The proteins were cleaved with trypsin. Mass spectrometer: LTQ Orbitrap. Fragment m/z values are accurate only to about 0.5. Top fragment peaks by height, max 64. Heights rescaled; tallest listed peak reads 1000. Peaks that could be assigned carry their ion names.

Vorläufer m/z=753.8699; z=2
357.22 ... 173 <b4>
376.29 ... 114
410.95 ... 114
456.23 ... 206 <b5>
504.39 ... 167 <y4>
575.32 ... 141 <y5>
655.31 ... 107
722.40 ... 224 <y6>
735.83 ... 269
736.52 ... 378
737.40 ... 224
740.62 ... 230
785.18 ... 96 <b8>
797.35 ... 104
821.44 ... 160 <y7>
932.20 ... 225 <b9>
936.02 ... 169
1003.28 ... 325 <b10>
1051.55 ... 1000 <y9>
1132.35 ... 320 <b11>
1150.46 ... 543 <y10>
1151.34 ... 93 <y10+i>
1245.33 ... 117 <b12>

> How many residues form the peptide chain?
14 residues.

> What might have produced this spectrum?
GDALVDDVFAEIDK
Match confidence: 0.99

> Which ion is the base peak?
m/z 1051.55 is y9: the last 9 residues (DDVFAEIDK), charge 1+.

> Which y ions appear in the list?
y4, y5, y6, y7, y9 and y10.